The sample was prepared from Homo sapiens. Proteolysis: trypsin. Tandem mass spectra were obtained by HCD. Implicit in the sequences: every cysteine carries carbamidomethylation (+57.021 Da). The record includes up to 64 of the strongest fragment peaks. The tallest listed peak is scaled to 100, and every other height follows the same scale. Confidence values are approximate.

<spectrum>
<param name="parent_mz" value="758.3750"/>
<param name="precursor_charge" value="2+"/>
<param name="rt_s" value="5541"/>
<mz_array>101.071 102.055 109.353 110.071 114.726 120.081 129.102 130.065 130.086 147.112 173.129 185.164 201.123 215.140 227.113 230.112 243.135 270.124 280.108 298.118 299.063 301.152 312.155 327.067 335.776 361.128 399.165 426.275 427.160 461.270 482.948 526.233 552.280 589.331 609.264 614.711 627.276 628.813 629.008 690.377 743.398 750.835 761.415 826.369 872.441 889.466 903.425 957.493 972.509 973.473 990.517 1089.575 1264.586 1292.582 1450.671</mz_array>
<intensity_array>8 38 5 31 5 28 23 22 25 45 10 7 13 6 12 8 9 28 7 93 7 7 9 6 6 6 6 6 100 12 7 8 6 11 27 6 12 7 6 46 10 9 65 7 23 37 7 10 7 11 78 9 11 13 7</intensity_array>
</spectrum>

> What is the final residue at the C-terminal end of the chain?
That is lysine (K).

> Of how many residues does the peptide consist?
Length: 13 residues.

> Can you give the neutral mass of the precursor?
Take the m/z, subtract 1.00728, multiply what remains by 2, and you get 1514.735 Da.

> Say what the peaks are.
101.071	immonium Q
102.055	immonium E
129.102	y1-H2O
130.086	y1-NH3
147.112	y1
173.129	internal VT-CO
201.123	internal VT
230.112	internal TQ
270.124	a2
280.108	b2-H2O
298.118	b2
301.152	internal TQA
399.165	a3
427.160	b3
461.270	y4
526.233	b4
589.331	y5
609.264	b5-H2O
627.276	b5
690.377	y6
743.398	y7-H2O
761.415	y7
826.369	b7
872.441	y8-NH3
889.466	y8
972.509	y9-H2O
990.517	y9
1089.575	y10

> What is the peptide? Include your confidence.
[Gln->pyro-Glu]-QWEVTQATQNTVK (secure, 99%)

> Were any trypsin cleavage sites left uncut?
No.

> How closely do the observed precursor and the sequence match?
A theoretical m/z of 758.3755 puts the error at -0.7 ppm.

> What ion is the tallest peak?
It is b3 at m/z 427.160: the first 3 residues (QWE), charge 1+.

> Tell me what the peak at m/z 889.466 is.
The m/z 889.466 peak is y8, meaning the last 8 residues (QATQNTVK), charge 1+.